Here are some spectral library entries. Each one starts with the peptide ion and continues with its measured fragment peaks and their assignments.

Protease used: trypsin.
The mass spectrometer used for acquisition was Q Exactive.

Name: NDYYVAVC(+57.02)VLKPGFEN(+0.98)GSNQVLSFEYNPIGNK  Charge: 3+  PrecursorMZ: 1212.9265
m/z 260.1064, y 0.13, label internal VC(+57.02)
m/z 283.1404, y 0.07
m/z 299.1387, y 0.07, label internal YY-CO
m/z 318.1776, y 0.27, label y3+
m/z 327.1334, y 0.10, label internal YY
m/z 331.1436, y 0.10, label internal AVC(+57.02)
m/z 359.1748, y 0.11, label internal VC(+57.02)V
m/z 373.1915, y 0.09, label internal C(+57.02)VL
m/z 389.1833, y 0.07
m/z 393.1407, y 1.00, label b3+
m/z 398.2052, y 0.09
m/z 430.2102, y 0.14, label internal VAVC(+57.02)
m/z 431.1951, y 0.11, label internal PGFE
m/z 511.2887, y 0.10, label y5-NH3+
m/z 528.2110, y 0.10, label a4+
m/z 528.3148, y 0.67, label y5+
m/z 543.2985, y 0.10
m/z 546.2219, y 0.12, label internal PGFEN(+0.98)
m/z 556.2050, y 0.35, label b4+
m/z 610.2337, y 0.08
m/z 627.2719, y 0.08
m/z 642.3572, y 0.26, label y6+
m/z 655.2723, y 0.20, label b5+
m/z 656.2673, y 0.07
m/z 674.3176, y 0.09
m/z 709.2866, y 0.14, label b6-NH3+
m/z 726.3094, y 0.28, label b6+
m/z 803.4123, y 0.07
m/z 805.4269, y 0.24, label y7+
m/z 825.3788, y 0.20, label b7+
m/z 932.3604, y 0.10
m/z 934.4654, y 0.21, label y8+
m/z 985.4025, y 0.09, label b8+
m/z 1031.4353, y 0.10
m/z 1046.5039, y 0.08
m/z 1081.5315, y 0.21, label y9+
m/z 1084.4856, y 0.09, label b9+
m/z 1144.5349, y 0.10
m/z 1145.5540, y 0.10
m/z 1148.0406, y 0.09, label y21-NH3++
m/z 1151.5233, y 0.08
m/z 1156.5502, y 0.24, label y21++
m/z 1159.5455, y 0.07
m/z 1168.5651, y 0.52, label y10+
m/z 1197.5576, y 0.07, label b10+
m/z 1214.6033, y 0.07
m/z 1220.6023, y 0.18, label y22++
m/z 1272.6064, y 0.09
m/z 1281.6495, y 0.51, label y11+
m/z 1310.6420, y 0.08
m/z 1311.6250, y 0.09
m/z 1315.6619, y 0.07
m/z 1380.7144, y 0.17, label y12+
m/z 1406.6888, y 0.16, label y25++
m/z 1456.2308, y 0.08, label y26++
m/z 1473.7084, y 0.07
m/z 1491.7432, y 0.23, label y27++
m/z 1493.2192, y 0.10
m/z 1541.2789, y 0.07, label y28++
m/z 1541.7710, y 0.15, label y28++ isotope
m/z 1622.8392, y 0.09, label y14+
m/z 1766.8776, y 0.20, label y16+
m/z 1881.9126, y 0.10, label y17+
m/z 2312.1094, y 0.14, label y21+
P(correct): 0.95